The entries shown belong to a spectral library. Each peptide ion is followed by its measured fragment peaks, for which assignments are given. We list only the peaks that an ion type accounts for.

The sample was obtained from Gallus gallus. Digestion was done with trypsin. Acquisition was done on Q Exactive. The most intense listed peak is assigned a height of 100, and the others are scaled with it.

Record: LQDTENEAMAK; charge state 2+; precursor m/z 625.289
102.054 25 immonium E
104.053 50 immonium M
147.113 81 y1
218.150 34 y2
242.149 53 b2
340.152 17 b3-NH3
349.189 33 y3
420.229 32 y4
559.745 33 y10-H2O++
663.307 26 y6
792.356 21 y7
893.406 38 y8
1008.430 100 y9
1119.463 32 y10-NH3
P(correct): 99%

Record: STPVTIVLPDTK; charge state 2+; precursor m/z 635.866
129.102 55 y1-H2O
147.112 52 y1
161.092 30 a2
189.087 19 b2
248.162 57 y2
280.165 18 internal TPV-H2O
298.176 34 internal TPV
326.170 12 internal LPD
411.260 18 internal PVTI
460.241 100 y4
510.331 15 internal PVTIV
532.822 10 y10-H2O++
573.327 33 y5
672.393 37 y6
785.479 27 y7
886.526 94 y8
985.590 14 y9
1082.647 17 y10
P(correct): 99%

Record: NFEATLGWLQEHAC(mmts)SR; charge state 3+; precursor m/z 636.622
101.071 6 immonium Q
102.055 16 immonium E
110.072 13 immonium H
120.081 100 immonium F
159.090 22 immonium W
244.107 20 b2-H2O
277.118 6 internal FE
284.124 10 internal EAT-H2O
302.135 7 internal EAT
357.191 7 internal LGW
374.134 5 b3-NH3
391.161 16 b3
411.147 9 y3
482.183 17 y4
495.219 18 y8++
588.258 8 y9++
616.768 32 y10++
619.244 25 y5
673.311 15 y11++
723.833 9 y12++
748.286 26 y6
759.351 8 y13++
876.343 45 y7
989.428 39 y8
1175.494 10 y9
1232.532 37 y10
P(correct): 99%

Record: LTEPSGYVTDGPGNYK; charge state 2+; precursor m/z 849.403
102.055 24 immonium E
129.102 19 y1-H2O
136.076 23 immonium Y
147.113 17 y1
187.144 28 a2
197.129 97 b2-H2O
215.138 21 b2
310.175 10 y2
405.177 27 internal PSGY
504.244 17 internal PSGYV
578.294 23 y5
635.315 100 y6
668.811 9 y13-H2O++
677.818 74 y13++
750.340 33 y7
950.458 61 y9
1113.510 20 y10
1170.546 44 y11
1239.568 8 y12-H2O
1257.569 39 y12
1354.630 84 y13
1370.617 15 b14-H2O
1465.654 9 y14-H2O
1483.673 17 y14
P(correct): 99%

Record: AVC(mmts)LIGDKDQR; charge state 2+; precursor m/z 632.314
112.087 11 immonium R-NH3
143.118 61 a2
171.113 68 b2
175.119 51 y1
320.110 69 b3
405.200 14 a4
416.223 17 y7++
433.195 19 b4
546.295 31 y4
718.348 100 y6
831.432 69 y7
1093.510 43 y9
P(correct): 99%